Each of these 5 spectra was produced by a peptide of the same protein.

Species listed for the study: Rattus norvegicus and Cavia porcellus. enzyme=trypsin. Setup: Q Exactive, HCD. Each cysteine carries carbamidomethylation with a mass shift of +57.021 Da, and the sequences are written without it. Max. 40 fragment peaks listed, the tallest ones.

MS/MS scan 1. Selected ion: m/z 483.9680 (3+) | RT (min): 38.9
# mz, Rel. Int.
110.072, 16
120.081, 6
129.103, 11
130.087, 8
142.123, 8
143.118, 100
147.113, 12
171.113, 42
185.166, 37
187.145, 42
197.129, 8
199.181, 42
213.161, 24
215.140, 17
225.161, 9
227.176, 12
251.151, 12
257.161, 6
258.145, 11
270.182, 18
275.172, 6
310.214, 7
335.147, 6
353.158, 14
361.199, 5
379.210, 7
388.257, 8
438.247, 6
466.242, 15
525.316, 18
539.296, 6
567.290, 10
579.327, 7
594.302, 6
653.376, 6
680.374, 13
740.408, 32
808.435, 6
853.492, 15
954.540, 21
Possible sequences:
1. GLVLITLSQHLQK, probability 0.99
Matched peaks:
147.113: y1
275.172: y2
388.257: y3
525.316: y4
653.376: y5
740.408: y6
853.492: y7
954.540: y8
171.113: b2
270.182: b3
129.103: y1-H2O
130.087: y1-NH3
257.161: y2-H2O
258.145: y2-NH3
143.118: a2
185.166: internal-LV-CO
187.145: internal-IT-CO
197.129: internal-IT-H2O
199.181: internal-LI-CO
213.161: internal-LV
215.140: internal-IT
227.176: internal-LI
251.151: internal-HL
335.147: internal-SQH-H2O
353.158: internal-SQH
379.210: internal-QHL
466.242: internal-LSQH
110.072: Imm-H

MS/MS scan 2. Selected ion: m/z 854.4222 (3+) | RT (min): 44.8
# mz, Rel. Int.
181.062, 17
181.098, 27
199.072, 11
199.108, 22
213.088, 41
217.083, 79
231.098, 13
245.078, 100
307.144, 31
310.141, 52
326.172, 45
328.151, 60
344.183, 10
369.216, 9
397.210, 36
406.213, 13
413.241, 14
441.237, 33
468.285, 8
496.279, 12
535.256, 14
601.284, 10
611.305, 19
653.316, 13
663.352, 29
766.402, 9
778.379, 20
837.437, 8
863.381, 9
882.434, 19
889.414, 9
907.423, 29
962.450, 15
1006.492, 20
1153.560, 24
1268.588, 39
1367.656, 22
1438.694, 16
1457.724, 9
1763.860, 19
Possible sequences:
1. DELPTELPDLAVDFVEDKEVCK, probability 0.99
Matched peaks:
307.144: y2
406.213: y3
535.256: y4
663.352: y5
778.379: y6
907.423: y7
1006.492: y8
1153.560: y9
1268.588: y10
1367.656: y11
1438.694: y12
1763.860: y15
882.434: y15 2+
245.078: b2
889.414: y7-H2O
217.083: a2
181.098: internal-PT-H2O
199.108: internal-PT
213.088: internal-PD
231.098: internal-TE
310.141: internal-PTE-H2O
326.172: internal-LPD
328.151: internal-PTE
344.183: internal-TEL
397.210: internal-PDLA
441.237: internal-ELPT
496.279: internal-PDLAV
611.305: internal-PDLAVD
653.316: internal-PTELPD

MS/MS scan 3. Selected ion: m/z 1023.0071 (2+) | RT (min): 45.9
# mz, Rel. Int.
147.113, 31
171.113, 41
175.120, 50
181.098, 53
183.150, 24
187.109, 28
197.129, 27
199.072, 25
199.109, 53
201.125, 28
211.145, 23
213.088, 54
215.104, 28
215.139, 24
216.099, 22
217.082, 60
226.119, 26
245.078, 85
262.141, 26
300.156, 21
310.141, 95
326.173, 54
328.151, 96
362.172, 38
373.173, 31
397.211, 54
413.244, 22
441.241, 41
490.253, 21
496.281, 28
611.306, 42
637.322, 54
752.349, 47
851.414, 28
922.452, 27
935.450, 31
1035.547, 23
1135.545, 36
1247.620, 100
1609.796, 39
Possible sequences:
1. DELPTELPDLAVDFVEDK, probability 0.99
Matched peaks:
147.113: y1
262.141: y2
490.253: y4
637.322: y5
752.349: y6
851.414: y7
922.452: y8
1035.547: y9
1247.620: y11
245.078: b2
373.173: y3-H2O
217.082: a2
300.156: internal-DLA
310.141: internal-PTE-H2O
326.173: internal-LPD
328.151: internal-PTE
362.172: internal-VDF
397.211: internal-PDLA
496.281: internal-PDLAV
611.306: internal-PDLAVD

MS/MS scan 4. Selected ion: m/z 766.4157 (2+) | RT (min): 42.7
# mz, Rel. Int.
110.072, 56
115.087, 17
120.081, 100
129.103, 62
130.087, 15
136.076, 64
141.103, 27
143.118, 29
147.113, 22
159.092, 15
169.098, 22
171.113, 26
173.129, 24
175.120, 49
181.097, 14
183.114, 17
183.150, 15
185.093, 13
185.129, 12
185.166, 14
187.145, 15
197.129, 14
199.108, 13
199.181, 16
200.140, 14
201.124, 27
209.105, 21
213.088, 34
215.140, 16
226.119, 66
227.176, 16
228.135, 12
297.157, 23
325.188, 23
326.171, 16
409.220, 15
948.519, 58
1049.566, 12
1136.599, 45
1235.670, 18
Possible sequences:
1. APQVSTPTLVEYAR, probability 0.99
Matched peaks:
175.120: y1
409.220: y3
948.519: y8
1049.566: y9
1136.599: y10
1235.670: y11
169.098: b2
297.157: b3
141.103: a2
325.188: internal-PQV
136.076: Imm-Y

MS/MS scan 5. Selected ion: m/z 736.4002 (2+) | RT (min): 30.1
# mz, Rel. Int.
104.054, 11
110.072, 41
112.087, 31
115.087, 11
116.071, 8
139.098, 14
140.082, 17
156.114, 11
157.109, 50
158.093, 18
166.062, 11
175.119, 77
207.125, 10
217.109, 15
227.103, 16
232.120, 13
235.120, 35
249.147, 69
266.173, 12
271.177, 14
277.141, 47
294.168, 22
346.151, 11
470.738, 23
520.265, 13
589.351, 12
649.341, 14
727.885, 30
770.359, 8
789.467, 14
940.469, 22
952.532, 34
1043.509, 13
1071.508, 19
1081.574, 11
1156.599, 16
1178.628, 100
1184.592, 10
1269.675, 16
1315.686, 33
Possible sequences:
1. RHPEYSIGMLLR, probability 0.99
Matched peaks:
175.119: y1
589.351: y5
789.467: y7
952.532: y8
1081.574: y9
1178.628: y10
1315.686: y11
294.168: b2
520.265: b4
770.359: b6
940.469: b8
470.738: b8 2+
1071.508: b9
1184.592: b10
649.341: b11 2+
157.109: y1-H2O
158.093: y1-NH3
271.177: y2-NH3
277.141: b2-NH3
266.173: a2
1043.509: a9
1156.599: a10
727.885: precursor-NH3 2+
207.125: internal-HP-CO
227.103: internal-PE
235.120: internal-HP
104.054: Imm-M
110.072: Imm-H
112.087: Imm-R-NH3

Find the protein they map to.
Albumin (ALB, Q6WDN9, Cavia porcellus).

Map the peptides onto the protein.
GLVLITLSQHLQK (45-57), DELPTELPDLAVDFVEDK (320-337), DELPTELPDLAVDFVEDKEVCK (320-341), RHPEYSIGMLLR (361-372), APQVSTPTLVEYAR (439-452).

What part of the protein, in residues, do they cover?
61 of its 608 residues (10%).